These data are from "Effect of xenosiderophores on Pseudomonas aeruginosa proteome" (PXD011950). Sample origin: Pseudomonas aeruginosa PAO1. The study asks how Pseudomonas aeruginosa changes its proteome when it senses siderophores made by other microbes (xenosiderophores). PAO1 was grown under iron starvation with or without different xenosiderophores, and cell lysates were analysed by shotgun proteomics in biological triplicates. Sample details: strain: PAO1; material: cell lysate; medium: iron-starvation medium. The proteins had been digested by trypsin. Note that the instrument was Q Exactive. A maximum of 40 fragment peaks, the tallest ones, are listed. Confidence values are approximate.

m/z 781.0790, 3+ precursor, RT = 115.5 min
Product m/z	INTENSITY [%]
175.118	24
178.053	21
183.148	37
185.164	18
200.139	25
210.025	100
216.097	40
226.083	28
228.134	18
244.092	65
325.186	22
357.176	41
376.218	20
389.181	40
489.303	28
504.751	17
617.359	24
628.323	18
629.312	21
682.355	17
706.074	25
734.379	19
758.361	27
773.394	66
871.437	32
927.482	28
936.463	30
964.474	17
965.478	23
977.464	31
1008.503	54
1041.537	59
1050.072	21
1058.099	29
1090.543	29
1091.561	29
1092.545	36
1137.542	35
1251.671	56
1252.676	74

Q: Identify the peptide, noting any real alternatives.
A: NELNSYKQLPINFYQIQTK (99%)

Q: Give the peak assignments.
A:
376.218: y3
489.303: y4
617.359: y5
927.482: y7
1041.537: y8
1251.671: y10
244.092: b2
357.176: b3
977.464: b8
1090.543: b9
226.083: b2-H2O
216.097: a2
325.186: PIN internal
1252.676: y10 iso1

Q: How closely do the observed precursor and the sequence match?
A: Error in ppm: +1.6 (calculated m/z 781.0777).

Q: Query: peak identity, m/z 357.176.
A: Ion: b3. m/z: 357.176. Corresponds to the first 3 residues (NEL), charge 1+.